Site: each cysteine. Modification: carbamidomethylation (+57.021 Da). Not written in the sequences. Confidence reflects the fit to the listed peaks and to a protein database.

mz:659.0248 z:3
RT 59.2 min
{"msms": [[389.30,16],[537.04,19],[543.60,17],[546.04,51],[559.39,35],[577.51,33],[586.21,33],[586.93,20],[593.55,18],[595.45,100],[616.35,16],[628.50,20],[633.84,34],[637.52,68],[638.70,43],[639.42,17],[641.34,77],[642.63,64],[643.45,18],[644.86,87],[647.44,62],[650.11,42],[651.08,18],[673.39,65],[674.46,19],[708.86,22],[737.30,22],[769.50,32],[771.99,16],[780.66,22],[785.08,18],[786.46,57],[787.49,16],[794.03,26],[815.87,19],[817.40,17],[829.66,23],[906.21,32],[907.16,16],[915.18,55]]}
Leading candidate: GSSLASRASSGEVLNGLAK(carb)K [highly likely]
Modified residues: carbamylation on K19 | Formula: C81H143N27O30 | Theoretical neutral mass: 1974.0494 Da | Precursor mass error: +1.6 ppm | Explained intensity: 42% | Backbone bonds with an ion: 10 of 19 | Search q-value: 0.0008 | Protein: Transketolase (tkt, P45694) | Taxon: Bacillus subtilis
Annotated peaks: 595.45 b13++ | 673.39 y6 | 786.46 y7 | 915.18 b19++ | 546.04 b12++ | 559.39 y5 | 794.03 b17++ | 829.66 b18++ | 780.66 y15++ | 708.86 b15++ | 737.30 b16++ or y14++ | 674.46 y6 M+1 | 815.87 y16++ | 785.08 b17-H2O++ | 817.40 b9 | 389.30 y3 | 787.49 y7 M+1

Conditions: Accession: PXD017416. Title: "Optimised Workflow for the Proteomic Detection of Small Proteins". Sample species: Bacillus subtilis subsp. subtilis str. 168. The sample: strain: 168 trp+; material: cells; extract: Lys-C digest; method: LTQ Orbitrap Elite, CID. MS/MS fragmentation: CID. Low-resolution MS/MS; allow 0.5 m/z on fragment masses.